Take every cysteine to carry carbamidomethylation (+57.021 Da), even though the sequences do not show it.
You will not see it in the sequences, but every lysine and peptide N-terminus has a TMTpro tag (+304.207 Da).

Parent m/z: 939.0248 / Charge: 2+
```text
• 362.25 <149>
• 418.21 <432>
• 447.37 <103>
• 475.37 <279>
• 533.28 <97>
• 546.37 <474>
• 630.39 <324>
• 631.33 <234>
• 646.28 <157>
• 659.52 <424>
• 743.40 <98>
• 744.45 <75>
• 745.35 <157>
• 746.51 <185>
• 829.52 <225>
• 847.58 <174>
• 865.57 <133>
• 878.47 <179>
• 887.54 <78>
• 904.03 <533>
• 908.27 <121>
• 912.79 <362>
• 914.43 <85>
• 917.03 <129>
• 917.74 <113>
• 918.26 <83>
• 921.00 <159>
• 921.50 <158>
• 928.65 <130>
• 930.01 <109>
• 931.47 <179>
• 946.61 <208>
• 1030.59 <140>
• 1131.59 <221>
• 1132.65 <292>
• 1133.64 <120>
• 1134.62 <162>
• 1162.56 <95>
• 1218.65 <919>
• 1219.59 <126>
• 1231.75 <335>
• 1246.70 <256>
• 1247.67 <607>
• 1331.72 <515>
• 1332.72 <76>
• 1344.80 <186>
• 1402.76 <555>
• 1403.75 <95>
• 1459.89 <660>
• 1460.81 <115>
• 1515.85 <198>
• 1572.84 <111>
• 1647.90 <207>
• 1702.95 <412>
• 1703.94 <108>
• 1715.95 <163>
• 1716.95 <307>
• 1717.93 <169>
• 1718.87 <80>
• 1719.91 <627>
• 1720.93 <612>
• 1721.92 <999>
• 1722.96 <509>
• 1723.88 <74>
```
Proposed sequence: GLAISTVWVLDQDR, secure
Modifications: only the fixed ones | Error: -1.5 ppm | Matched intensity: 53% | Cleavages seen: 12 of 13 | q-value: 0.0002 | Order not fixed by the main ion series: Q12-D13
Peak identities: y3 +QDR (418.21); y4 +D (533.28); y5 +L (646.28); y6 +V (745.35); y7 +W (931.47); y8 +V (1030.59); y9 +T (1131.59); y10 +S (1218.65); y11 +I (1331.72); y12 +A (1402.76); y13 +L (1515.85); b1 +G (362.25); b2 +L (475.37); b3 +A (546.37); b4 +I (659.52); b5 +S (746.51); b6 +T (847.58); b7 +V (946.61); b8 +W (1132.65); b9 +V (1231.75); b10 +L (1344.80); b11 +D (1459.89); b13 +QD (1702.95); y7-NH3 (914.43); b6-H2O (829.52); b7-H2O (928.65); a2 (447.37); parent-H2O 2+ (930.01); b8 iso1 (1133.64); y10 iso1 (1219.59); y11 iso1 (1332.72); y12 iso1 (1403.75); b11 iso1 (1460.81); b13 iso1 (1703.94)

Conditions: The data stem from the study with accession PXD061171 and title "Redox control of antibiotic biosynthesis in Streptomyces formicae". Material from Streptomyces formicae was analysed. Sample conditions: material: whole-cell biomass; medium: SFM agar; time: 5 days growth. The protease used was trypsin. Fragment spectra were generated by CID and measured on Orbitrap Eclipse. MS2 resolution: low (0.5 m/z tolerance).